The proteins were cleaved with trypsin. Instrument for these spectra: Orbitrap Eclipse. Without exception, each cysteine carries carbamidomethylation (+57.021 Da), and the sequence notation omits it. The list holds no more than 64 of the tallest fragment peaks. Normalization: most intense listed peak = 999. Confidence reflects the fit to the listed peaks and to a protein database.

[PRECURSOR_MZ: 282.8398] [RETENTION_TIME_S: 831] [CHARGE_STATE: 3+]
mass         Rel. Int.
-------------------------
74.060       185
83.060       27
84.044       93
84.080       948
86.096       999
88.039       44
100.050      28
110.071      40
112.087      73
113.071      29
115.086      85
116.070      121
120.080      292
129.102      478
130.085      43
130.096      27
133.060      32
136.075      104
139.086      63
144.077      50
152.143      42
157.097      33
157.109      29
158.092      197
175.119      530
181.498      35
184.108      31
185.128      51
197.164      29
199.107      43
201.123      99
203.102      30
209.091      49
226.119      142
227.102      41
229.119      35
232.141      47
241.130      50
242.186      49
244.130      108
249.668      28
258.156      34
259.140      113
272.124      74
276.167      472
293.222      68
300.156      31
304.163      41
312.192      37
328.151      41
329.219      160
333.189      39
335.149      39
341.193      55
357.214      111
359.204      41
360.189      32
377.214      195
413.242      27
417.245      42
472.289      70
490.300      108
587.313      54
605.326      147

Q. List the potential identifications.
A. LKDLTTR [high]

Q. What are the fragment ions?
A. imm(T) at 74.060, imm(K-NH3) at 84.080, imm(L/I) at 86.096, imm(D) at 88.039, imm(R-NH3) at 112.087, y1-H2O at 157.109, y1-NH3 at 158.092, y1 at 175.119, internal DL-CO at 201.123, internal TT at 203.102, internal DL at 229.119, b2 at 242.186, internal KD at 244.130, y2-H2O at 258.156, y2-NH3 at 259.140, y2 at 276.167, a3 at 329.219, b3 at 357.214, y3-H2O at 359.204, y3-NH3 at 360.189, y3 at 377.214, y4-H2O at 472.289, y4 at 490.300, y5-H2O at 587.313, y5 at 605.326

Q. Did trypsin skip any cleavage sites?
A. 1 left uncut: after K2.

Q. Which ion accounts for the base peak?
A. You are looking at imm(L/I) at m/z 86.096, which corresponds to the immonium ion of leucine or isoleucine.

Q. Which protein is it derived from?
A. Heat shock protein 90, putative (TGME49_244560, A0A125YHZ8), residues 272 to 278.

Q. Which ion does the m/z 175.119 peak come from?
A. Ion: y1. m/z: 175.119. Corresponds to the last residue (R), charge 1+.